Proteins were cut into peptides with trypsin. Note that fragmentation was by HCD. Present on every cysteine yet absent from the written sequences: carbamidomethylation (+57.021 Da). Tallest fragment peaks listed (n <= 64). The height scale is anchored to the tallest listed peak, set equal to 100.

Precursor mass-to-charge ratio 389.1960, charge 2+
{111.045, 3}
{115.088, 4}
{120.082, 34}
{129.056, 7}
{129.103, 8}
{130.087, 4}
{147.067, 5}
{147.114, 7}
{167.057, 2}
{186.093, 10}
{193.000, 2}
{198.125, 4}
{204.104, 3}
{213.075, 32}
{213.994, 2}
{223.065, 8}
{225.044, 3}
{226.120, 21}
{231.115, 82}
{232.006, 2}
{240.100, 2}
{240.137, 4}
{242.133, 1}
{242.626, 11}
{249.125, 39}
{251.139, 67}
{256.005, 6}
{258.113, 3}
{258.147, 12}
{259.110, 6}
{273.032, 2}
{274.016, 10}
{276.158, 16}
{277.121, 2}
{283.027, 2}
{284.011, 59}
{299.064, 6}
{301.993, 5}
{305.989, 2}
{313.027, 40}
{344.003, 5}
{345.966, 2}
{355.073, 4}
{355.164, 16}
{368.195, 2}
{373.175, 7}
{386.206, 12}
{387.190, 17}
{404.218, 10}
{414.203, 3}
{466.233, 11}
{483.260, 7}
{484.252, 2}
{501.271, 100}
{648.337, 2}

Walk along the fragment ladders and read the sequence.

The precursor m/z of 389.1960 at charge 2+ translates to a neutral mass of 776.377 Da.

y-ion ladder, read starting at the C-terminus, from H2O plus a proton (19.018):
y1 147.114: +128.096 = K
y2 276.158: +129.044 = E
y3 404.218: +128.060 = Q
y4 501.271: +97.053 = P
y5 648.337: +147.066 = F
Last y ion to whole peptide (MH+): 129.05 = E

Record: peptide EFPQEK, matched; mass 776.370 Da, calculated.

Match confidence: confident, 99%
Matched peaks: 120.082 -> immonium F | 129.103 -> y1-H2O | 130.087 -> y1-NH3 | 147.114 -> y1 | 198.125 -> int(PQ-CO) | 226.120 -> int(PQ) | 242.133 -> y4-H2O 2+ | 242.626 -> y4-NH3 2+ | 249.125 -> a2 | 251.139 -> y4 2+ | 258.147 -> y2-H2O | 259.110 -> b2-H2O | 276.158 -> y2 | 277.121 -> b2 | 355.164 -> int(PQE) | 386.206 -> y3-H2O | 387.190 -> y3-NH3 | 404.218 -> y3 | 483.260 -> y4-H2O | 501.271 -> y4 | 648.337 -> y5